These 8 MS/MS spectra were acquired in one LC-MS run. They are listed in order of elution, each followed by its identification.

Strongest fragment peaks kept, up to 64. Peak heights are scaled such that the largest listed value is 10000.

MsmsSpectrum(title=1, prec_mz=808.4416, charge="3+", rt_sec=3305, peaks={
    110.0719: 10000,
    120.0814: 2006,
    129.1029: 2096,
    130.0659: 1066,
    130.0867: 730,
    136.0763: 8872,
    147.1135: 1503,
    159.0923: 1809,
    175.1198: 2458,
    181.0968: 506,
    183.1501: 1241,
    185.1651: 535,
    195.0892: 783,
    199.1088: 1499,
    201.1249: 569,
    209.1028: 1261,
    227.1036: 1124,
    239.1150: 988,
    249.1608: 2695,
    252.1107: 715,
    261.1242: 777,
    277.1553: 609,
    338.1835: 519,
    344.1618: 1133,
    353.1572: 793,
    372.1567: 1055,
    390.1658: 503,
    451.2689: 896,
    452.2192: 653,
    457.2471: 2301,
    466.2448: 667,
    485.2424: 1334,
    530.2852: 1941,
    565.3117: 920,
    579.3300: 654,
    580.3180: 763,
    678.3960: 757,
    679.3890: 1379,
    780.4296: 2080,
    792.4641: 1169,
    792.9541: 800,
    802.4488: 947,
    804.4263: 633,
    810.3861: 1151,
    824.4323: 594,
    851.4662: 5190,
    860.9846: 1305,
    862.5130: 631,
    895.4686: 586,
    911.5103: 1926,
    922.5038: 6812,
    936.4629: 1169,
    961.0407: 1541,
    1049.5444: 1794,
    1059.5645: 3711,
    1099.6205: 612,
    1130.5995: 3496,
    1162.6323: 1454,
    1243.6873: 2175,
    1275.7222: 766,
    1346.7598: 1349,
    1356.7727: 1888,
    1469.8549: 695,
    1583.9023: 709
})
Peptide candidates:
  EPYIVTHNILLAHAATVELYR (confidence 0.99)
Modifications: none
Calculated monoisotopic mass: 2422.3009 Da
Order taken from the database: E1-P2, T16-V17
Labelled peaks: y1 (175.1198) | y2 (338.1835) | y3 (451.2689) | y4 (580.3180) | y6 (780.4296) | y7 (851.4662) | y8 (922.5038) | y9 (1059.5645) | y9^2+ (530.2852) | y10 (1130.5995) | y11 (1243.6873) | y12 (1356.7727) | y13 (1469.8549) | y14 (1583.9023) | y15^2+ (860.9846) | y16^2+ (911.5103) | y17^2+ (961.0407) | b2 (227.1036) | b3 (390.1658) | b3-H2O (372.1567) | b4-H2O (485.2424) | b8-H2O (936.4629) | b9-H2O (1049.5444) | b10-H2O (1162.6323) | b11-H2O (1275.7222) | b12-H2O (1346.7598) | a2 (199.1088) | precursor-H2O^3+ (802.4488) | internal-VT (201.1249) | internal-AH (209.1028) | internal-TH (239.1150) | internal-YI-CO (249.1608) | internal-HN (252.1107) | internal-PY (261.1242) | internal-YI (277.1553) | internal-THN (353.1572) | internal-THNI (466.2448) | imm(H) (110.0719) | imm(Y) (136.0763)

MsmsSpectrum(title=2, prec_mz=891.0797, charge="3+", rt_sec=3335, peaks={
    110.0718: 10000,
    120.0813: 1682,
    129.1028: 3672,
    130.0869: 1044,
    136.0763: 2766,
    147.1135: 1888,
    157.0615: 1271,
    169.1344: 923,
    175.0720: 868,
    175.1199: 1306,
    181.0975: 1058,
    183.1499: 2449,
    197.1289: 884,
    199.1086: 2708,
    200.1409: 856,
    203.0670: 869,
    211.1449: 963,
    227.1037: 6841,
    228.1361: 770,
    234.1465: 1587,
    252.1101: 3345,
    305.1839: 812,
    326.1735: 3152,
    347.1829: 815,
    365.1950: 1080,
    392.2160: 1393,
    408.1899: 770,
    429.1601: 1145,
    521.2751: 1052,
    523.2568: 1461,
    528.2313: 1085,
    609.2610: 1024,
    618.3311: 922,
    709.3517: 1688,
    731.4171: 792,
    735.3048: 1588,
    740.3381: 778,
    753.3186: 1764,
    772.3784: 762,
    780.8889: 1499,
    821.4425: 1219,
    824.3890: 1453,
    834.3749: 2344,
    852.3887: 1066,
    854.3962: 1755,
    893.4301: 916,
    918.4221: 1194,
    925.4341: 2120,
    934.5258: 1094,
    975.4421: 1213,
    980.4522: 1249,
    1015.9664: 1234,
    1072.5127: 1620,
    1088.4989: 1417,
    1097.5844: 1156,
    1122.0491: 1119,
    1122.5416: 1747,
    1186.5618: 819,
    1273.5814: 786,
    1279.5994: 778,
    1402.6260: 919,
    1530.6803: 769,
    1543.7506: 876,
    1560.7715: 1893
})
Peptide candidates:
  SDPEVLSYLHQENAYTDSVMSGTK (confidence 0.99)
Modifications: none
Calculated monoisotopic mass: 2670.2119 Da
Order taken from the database: S1-D2, S7-L9, N13-A14, S18-V19, G22-T23
Labelled peaks: y1 (147.1135) | y3 (305.1839) | y4 (392.2160) | y5 (523.2568) | y7 (709.3517) | y8 (824.3890) | y9 (925.4341) | y10 (1088.4989) | y12 (1273.5814) | y13 (1402.6260) | y14 (1530.6803) | y15^2+ (834.3749) | y18^2+ (1015.9664) | y19^2+ (1072.5127) | y20^2+ (1122.0491) | y21^2+ (1186.5618) | b2 (203.0670) | b4 (429.1601) | b5 (528.2313) | y1-H2O (129.1028) | y1-NH3 (130.0869) | a2 (175.0720) | internal-PEV (326.1735) | imm(H) (110.0718) | imm(Y) (136.0763) | y20^2+ isotope (1122.5416)

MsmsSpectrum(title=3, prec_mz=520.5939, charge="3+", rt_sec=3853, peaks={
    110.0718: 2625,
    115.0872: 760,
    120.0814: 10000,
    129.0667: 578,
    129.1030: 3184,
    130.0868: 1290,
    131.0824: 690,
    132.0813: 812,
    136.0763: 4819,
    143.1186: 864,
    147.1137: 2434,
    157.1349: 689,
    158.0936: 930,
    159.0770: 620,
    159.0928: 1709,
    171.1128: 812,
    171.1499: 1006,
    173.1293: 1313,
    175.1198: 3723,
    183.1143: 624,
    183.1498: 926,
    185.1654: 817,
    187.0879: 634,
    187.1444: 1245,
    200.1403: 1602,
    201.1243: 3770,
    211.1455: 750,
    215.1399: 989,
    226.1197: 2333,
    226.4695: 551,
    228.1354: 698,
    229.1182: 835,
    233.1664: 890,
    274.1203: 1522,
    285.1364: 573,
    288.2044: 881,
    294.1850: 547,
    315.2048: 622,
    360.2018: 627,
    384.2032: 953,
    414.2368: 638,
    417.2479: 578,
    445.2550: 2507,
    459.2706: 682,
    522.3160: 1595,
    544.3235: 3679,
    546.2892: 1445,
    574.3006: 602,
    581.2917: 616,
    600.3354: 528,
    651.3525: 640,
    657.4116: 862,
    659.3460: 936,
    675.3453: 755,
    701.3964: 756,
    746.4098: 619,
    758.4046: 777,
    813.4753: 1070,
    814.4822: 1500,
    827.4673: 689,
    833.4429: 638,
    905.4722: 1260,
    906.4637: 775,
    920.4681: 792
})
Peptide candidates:
  DWPQISSSLEEIR (confidence 0.90)
Modifications: none
Calculated monoisotopic mass: 1558.7627 Da
Order taken from the database: D1-I5, S8-L9
Labelled peaks: y1 (175.1198) | y2 (288.2044) | y3 (417.2479) | y4 (546.2892) | y6 (746.4098) | y7 (833.4429) | y8 (920.4681) | y1-NH3 (158.0936) | a2 (274.1203) | imm(W) (159.0928)

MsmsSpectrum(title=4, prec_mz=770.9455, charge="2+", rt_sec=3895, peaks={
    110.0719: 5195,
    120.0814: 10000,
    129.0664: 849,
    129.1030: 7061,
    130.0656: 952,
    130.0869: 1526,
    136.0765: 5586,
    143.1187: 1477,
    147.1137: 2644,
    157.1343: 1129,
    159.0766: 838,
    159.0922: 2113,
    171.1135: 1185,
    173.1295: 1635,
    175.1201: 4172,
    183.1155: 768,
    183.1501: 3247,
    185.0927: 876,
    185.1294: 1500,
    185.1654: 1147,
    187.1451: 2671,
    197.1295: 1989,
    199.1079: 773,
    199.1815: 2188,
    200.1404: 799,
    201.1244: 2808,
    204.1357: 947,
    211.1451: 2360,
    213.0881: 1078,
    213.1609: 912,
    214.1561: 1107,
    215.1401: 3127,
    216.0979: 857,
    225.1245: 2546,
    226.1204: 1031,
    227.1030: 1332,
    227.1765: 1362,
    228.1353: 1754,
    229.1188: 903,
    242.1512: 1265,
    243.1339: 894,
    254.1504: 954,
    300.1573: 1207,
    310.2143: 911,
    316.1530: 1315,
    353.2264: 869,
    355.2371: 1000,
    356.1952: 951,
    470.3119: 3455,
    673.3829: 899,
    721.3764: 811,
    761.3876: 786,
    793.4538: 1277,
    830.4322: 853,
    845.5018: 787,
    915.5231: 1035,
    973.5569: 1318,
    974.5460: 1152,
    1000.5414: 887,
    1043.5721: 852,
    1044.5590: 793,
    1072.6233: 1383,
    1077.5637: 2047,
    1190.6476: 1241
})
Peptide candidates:
  VQQLVQLFDPVVR (confidence 0.99)
Modifications: none
Calculated monoisotopic mass: 1539.8773 Da
Order taken from the database: V1-Q2, L7-D9, P10-V12
Labelled peaks: y1 (175.1201) | y4 (470.3119) | y7 (845.5018) | y8 (973.5569) | y9 (1072.6233) | b2 (228.1353) | b3 (356.1952) | a2 (200.1404) | imm(F) (120.0814)

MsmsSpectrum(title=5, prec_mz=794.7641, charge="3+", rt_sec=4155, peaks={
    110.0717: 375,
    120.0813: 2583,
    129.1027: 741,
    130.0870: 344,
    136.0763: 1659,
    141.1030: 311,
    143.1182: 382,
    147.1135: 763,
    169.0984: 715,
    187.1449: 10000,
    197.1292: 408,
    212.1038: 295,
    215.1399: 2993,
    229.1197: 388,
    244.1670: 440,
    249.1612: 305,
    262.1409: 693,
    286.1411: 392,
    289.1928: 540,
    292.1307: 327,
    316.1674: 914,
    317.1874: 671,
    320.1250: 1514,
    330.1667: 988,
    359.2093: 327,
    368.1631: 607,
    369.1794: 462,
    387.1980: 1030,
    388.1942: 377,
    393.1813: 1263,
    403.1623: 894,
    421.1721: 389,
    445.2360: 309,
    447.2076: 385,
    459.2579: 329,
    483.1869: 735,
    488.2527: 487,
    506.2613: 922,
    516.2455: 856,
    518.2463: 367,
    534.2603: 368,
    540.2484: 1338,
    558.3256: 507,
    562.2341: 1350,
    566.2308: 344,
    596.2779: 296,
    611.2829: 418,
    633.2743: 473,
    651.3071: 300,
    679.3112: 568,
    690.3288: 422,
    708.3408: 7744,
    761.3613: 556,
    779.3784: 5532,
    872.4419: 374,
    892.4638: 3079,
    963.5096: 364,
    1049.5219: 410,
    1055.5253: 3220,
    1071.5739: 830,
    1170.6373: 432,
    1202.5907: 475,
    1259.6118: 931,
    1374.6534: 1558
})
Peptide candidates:
  LTTEIGEQVQIVGDDLLVTNPK (confidence 0.90)
Modifications: none
Calculated monoisotopic mass: 2381.2690 Da
Order taken from the database: L1-T2, T3-E4, I5-Q8, V9-I11, G13-L17, T19-N20
Labelled peaks: y1 (147.1135) | y2 (244.1670) | y4 (459.2579) | y5 (558.3256) | y10 (1071.5739) | y11 (1170.6373) | b2 (215.1399) | b4 (445.2360) | b8 (872.4419) | y1-H2O (129.1027) | y1-NH3 (130.0870) | b2-H2O (197.1292) | a2 (187.1449)

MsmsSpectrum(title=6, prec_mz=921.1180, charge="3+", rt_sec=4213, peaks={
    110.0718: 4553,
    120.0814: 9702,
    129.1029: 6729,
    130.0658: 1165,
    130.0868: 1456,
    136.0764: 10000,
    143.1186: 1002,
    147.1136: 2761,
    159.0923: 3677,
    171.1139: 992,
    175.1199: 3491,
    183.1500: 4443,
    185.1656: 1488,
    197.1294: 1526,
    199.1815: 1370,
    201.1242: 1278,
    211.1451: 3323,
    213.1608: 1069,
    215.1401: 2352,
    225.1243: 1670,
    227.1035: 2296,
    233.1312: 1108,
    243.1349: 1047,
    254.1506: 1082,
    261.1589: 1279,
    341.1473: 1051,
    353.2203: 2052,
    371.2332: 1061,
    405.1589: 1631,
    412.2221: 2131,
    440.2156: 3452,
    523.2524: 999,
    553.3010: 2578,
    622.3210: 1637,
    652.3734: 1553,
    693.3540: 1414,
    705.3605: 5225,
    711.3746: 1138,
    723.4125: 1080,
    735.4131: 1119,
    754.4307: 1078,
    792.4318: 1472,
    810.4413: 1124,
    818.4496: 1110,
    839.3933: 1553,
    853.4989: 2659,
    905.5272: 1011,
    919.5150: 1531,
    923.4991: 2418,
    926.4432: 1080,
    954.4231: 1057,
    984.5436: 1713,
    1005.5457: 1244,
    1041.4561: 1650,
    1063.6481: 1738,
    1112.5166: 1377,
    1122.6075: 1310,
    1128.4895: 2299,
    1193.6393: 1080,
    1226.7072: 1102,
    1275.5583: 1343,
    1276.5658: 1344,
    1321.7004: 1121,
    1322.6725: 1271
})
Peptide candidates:
  LALYHGVVPIYMEFSSDAEETFSR (confidence 0.90)
Modifications: none
Calculated monoisotopic mass: 2760.3105 Da
Order taken from the database: L1-V7, P9-Y11, M12-E13, A18-S23
Labelled peaks: y1 (175.1199) | y7 (839.3933) | y8 (954.4231) | y9 (1041.4561) | y10 (1128.4895) | y11 (1275.5583) | b7 (754.4307) | b8 (853.4989) | b11 (1226.7072) | internal-GVVP (353.2203) | imm(H) (110.0718) | imm(F) (120.0814) | imm(Y) (136.0764) | y11 isotope (1276.5658)

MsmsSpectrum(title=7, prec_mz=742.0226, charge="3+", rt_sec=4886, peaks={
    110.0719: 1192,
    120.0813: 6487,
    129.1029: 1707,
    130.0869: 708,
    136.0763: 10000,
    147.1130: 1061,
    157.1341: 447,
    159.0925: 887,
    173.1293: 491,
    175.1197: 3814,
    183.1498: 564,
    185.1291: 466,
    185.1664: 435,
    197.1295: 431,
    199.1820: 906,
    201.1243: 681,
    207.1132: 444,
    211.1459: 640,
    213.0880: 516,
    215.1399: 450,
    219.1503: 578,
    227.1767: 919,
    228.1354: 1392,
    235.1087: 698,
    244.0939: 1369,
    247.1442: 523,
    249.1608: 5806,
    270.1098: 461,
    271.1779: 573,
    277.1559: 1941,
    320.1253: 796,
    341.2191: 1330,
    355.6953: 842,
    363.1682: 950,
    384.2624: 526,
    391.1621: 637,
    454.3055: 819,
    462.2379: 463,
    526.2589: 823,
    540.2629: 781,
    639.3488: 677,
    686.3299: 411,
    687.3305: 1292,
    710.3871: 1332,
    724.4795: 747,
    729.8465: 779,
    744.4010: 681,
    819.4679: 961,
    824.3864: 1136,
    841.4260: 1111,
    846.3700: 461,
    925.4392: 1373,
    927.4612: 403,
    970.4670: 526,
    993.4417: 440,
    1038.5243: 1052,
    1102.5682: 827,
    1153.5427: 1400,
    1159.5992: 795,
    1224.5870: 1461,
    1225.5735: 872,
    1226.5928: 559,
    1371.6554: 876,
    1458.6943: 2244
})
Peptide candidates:
  YLAGDFVSFADLTHFSFMR (confidence 0.99)
Modifications: none
Calculated monoisotopic mass: 2223.0459 Da
Order taken from the database: Y1-L2, A3-V7, S16-M18
Labelled peaks: y1 (175.1197) | y4 (540.2629) | y5 (687.3305) | y6 (824.3864) | y7 (925.4392) | y8 (1038.5243) | y9 (1153.5427) | y10 (1224.5870) | y11 (1371.6554) | y11^2+ (686.3299) | y12 (1458.6943) | y12^2+ (729.8465) | b2 (277.1559) | a2 (249.1608) | internal-LA-CO (157.1341) | internal-LA (185.1291) | internal-LT-H2O (197.1295) | internal-SF-CO (207.1132) | internal-LT (215.1399) | internal-FV-CO (219.1503) | internal-SF (235.1087) | internal-AGD (244.0939) | internal-FV (247.1442) | internal-GDF (320.1253) | internal-AGDF (391.1621) | imm(H) (110.0719) | imm(F) (120.0813) | imm(Y) (136.0763)

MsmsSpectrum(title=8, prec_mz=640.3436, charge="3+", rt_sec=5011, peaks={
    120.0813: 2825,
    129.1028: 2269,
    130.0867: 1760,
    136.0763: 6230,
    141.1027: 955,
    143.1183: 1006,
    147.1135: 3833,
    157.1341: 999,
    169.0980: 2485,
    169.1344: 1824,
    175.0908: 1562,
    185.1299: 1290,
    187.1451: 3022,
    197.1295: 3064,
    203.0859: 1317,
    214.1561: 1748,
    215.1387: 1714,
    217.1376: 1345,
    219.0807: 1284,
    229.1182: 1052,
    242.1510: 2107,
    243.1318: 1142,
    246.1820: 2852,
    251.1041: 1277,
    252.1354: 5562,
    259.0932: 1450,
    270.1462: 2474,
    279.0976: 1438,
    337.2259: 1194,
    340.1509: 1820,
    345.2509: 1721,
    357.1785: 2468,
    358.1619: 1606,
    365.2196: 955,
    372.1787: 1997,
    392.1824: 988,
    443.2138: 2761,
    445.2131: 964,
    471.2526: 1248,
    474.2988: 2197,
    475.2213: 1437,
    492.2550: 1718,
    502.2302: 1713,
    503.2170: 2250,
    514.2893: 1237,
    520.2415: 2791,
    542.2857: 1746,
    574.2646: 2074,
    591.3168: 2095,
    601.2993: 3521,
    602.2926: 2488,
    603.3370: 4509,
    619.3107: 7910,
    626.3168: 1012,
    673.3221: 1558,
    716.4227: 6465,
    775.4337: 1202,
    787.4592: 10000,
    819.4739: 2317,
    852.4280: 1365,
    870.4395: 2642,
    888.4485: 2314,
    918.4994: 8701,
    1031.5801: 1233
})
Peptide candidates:
  QLDYVPATIMALEEVVK (confidence 0.99)
Modifications: none
Calculated monoisotopic mass: 1918.0122 Da
Order taken from the database: Q1-L2, P6-T8
Labelled peaks: y1 (147.1135) | y2 (246.1820) | y3 (345.2509) | y4 (474.2988) | y5 (603.3370) | y6 (716.4227) | y7 (787.4592) | y8 (918.4994) | y9 (1031.5801) | b2 (242.1510) | b3 (357.1785) | b4 (520.2415) | b5 (619.3107) | b8 (888.4485) | y1-H2O (129.1028) | y1-NH3 (130.0867) | b3-NH3 (340.1509) | b4-H2O (502.2302) | b4-NH3 (503.2170) | b5-H2O (601.2993) | b8-H2O (870.4395) | a2 (214.1561) | a5 (591.3168) | internal-PA-CO (141.1027) | internal-AL-CO (157.1341) | internal-PA (169.0980) | internal-VP-CO (169.1344) | internal-MA-CO (175.0908) | internal-AL (185.1299) | internal-TI-CO (187.1451) | internal-VP (197.1295) | internal-MA (203.0859) | internal-TI (215.1387) | internal-LD (229.1182) | internal-DY-CO (251.1041) | internal-PAT-H2O (252.1354) | internal-EE (259.0932) | internal-PAT (270.1462) | internal-DY (279.0976) | internal-EEV (358.1619) | internal-LEE (372.1787) | internal-LDY (392.1824) | internal-ALEE (443.2138) | internal-MALE (445.2131) | internal-DYVP (475.2213) | imm(Y) (136.0763)

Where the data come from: For digestion, trypsin was used. Peptide fragmentation: HCD.